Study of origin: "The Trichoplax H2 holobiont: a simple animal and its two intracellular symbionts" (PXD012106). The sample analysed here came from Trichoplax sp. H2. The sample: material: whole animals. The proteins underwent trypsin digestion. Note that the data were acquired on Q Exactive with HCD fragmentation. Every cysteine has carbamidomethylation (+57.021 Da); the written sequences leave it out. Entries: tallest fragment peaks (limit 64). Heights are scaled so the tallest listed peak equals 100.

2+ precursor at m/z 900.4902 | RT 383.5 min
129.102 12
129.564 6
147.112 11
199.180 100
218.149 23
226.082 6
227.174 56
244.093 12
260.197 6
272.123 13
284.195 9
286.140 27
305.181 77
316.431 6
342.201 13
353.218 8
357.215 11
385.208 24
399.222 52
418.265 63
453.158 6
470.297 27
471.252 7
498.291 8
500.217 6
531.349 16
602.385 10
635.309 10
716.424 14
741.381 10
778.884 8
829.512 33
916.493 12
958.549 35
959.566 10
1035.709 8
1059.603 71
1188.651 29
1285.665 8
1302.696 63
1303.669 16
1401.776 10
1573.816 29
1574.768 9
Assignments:
y(1) +K: 147.112
y(2) +A: 218.149
y(3) +S: 305.181
y(4) +I: 418.265
y(5) +I: 531.349
y(6) +A: 602.385
y(7) +N: 716.424
y(8) +L: 829.512
y(9) +E: 958.549
y(10) +T: 1059.603
y(11) +E: 1188.651
y(12) +N: 1302.696
y(13) +V: 1401.776
y(15) +GD: 1573.816
b(2) +LL: 227.174
b(3) +G: 284.195
b(4) +D: 399.222
b(5) +V: 498.291
b(7) +NE: 741.381
y(1)-H2O: 129.102
y(12)-NH3: 1285.665
y(15)-NH3++: 778.884
a(2): 199.180
a(5): 470.297
int NE-H2O: 226.082
int NE: 244.093
int GDV: 272.123
int LGD: 286.140
int LGDV: 385.208
Putative IDs: {"LLGDVNETELNAIISAK": "99%"}
Modifications: none
Chemical formula: C78H134N20O28
Calculated mass: 1798.9676 Da
Intensity explained: 87%
Bonds covered: 15 of 16
Residues whose order the peaks leave open: none